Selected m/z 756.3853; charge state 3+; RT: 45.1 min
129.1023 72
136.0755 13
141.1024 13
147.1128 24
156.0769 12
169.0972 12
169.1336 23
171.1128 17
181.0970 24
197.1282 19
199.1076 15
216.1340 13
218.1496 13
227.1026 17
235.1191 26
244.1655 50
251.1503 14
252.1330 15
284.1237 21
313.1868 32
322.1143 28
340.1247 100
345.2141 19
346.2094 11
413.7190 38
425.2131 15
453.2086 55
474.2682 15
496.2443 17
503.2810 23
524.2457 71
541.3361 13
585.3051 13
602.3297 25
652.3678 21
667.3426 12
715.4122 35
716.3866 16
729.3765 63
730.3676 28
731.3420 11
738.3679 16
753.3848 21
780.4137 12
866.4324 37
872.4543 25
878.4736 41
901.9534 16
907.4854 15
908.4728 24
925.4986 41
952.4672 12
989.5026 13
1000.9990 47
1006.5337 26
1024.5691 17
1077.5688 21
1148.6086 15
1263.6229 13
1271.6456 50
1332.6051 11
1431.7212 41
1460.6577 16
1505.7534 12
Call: SDHLAPSKPADAAQYLQQQAK
Confidence in the match: confident, 99%
Mods: none; Elemental formula: C98H155N29O33; Error: -0.1 ppm; Taxon: Homo sapiens; Measured neutral mass: 2266.134 Da
Peak labels: 147.1128 is y1, 218.1496 is y2, 346.2094 is y3, 474.2682 is y4, 602.3297 is y5, 715.4122 is y6, 878.4736 is y7, 1006.5337 is y8, 1077.5688 is y9, 1148.6086 is y10, 1263.6229 is y11, 1431.7212 is y13, 780.4137 is y14 2+, 872.4543 is y16 2+, 340.1247 is b3, 453.2086 is b4, 524.2457 is b5, 129.1023 is y1-H2O, 585.3051 is y5-NH3, 989.5026 is y8-NH3, 322.1143 is b3-H2O, 952.4672 is b18-H2O 2+, 425.2131 is a4, 284.1237 is int(PAD), 313.1868 is int(PSK), 136.0755 is immonium Y
Probably co-isolated: SSVKTPEPVVPTAPEPHPTTSTDQPVTPK (4+), giving 244.1655 is y2, 345.2141 is y3, 503.2810 is b5, 541.3361 is y5, 729.3765 is b7, 925.4986 is b9, 1024.5691 is b10, 1271.6456 is y12, 1505.7534 is y14

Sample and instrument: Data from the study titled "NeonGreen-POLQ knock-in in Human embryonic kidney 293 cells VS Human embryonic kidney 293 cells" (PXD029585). Species: Homo sapiens. Conditions of this sample: strain: HEK-293T; material: nuclear extract; extract: mNeonGreen-Trap immunoprecipitation. The peptides come from proteins digested with trypsin. The peptide ions were fragmented by HCD; the mass spectrometer was Orbitrap Exploris 480.